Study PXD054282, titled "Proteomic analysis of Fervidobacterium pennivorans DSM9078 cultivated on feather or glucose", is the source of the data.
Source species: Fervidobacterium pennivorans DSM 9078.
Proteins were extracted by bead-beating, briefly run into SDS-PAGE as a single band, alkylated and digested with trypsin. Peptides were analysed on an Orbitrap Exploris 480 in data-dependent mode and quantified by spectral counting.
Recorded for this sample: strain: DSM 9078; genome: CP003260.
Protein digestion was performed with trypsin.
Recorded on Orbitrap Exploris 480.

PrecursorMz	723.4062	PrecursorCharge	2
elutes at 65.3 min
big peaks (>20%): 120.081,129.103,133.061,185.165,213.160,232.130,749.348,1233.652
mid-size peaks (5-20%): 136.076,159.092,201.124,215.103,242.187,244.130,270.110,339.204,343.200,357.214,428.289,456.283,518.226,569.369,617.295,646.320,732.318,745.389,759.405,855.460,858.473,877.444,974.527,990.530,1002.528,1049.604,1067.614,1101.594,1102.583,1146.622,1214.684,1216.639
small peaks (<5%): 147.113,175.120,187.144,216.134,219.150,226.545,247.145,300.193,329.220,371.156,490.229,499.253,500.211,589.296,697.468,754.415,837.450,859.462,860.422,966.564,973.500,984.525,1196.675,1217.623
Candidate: VISGVLKPGDTFVN
Confidence: very high, 99%
Modifications: none | Mass error: +3.6 ppm | Matched intensity: 74% | Cleavages seen: 10 of 13 | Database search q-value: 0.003 | Protein match: Elongation factor G (Ferpe_0029, H9U9J8) | Protein positions: 314-327 | Taxon: Fervidobacterium pennivorans | Precursor neutral mass: 1444.798 Da | Residues whose order the peaks leave open: V1-I2, P8-D10
Labelled peaks: y1+ (133.061), y2+ (232.130), y7+ (749.348), y8+ (877.444), y9+ (990.530), y11+ (1146.622), y12+ (1233.652), b2+ (213.160), b3+ (300.193), b4+ (357.214), b5+ (456.283), b6+ (569.369), b7+ (697.468), b10+ (966.564), b11+ (1067.614), b12+ (1214.684), y2-NH3+ (215.103), y7-NH3+ (732.318), y8-NH3+ (860.422), y9-NH3+ (973.500), b4-H2O+ (339.204), b11-H2O+ (1049.604), b12-H2O+ (1196.675), a2+ (185.165), a4+ (329.220), a5+ (428.289), int(IS) (201.124), int(FV-CO) (219.150), int(LK) (242.187), int(SGV) (244.130), int(FV) (247.145), int(PGD) (270.110), int(PGDT) (371.156), int(PGDTF) (518.226), int(PGDTFV) (617.295), immonium F (120.081)